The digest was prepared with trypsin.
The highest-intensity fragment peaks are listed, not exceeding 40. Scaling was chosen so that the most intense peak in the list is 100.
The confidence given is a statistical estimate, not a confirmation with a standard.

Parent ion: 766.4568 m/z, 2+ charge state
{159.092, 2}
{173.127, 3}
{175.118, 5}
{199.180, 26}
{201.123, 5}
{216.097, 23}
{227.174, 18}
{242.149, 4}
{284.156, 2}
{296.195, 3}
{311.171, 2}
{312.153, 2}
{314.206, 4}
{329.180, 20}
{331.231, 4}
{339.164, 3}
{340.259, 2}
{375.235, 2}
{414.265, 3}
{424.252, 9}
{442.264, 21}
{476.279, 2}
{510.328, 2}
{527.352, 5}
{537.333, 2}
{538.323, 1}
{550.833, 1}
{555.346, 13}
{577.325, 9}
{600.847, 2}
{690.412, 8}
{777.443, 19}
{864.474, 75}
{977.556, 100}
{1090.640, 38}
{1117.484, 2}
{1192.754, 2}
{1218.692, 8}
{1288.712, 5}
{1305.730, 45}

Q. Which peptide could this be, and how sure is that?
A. LISQIISSLTTSLR [high, 99%]

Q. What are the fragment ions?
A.
173.127  int. IS-CO
175.118  y1+
199.180  a2+
201.123  int. IS
216.097  int. SQ
227.174  b2+
242.149  int. QI
296.195  b3-H2O+
311.171  int. ISQ-H2O
314.206  b3+
329.180  int. ISQ
375.235  y3+
424.252  b4-H2O+
442.264  b4+
476.279  y4+
527.352  a5+
537.333  b5-H2O+
538.323  b5-NH3+
555.346  b5+
577.325  y5+
600.847  y11-H2O++
690.412  y6+
777.443  y7+
864.474  y8+
977.556  y9+
1090.640  y10+
1218.692  y11+
1288.712  y12-NH3+
1305.730  y12+

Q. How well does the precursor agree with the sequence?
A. The m/z should be 766.4563 in theory, so the error is +0.6 ppm.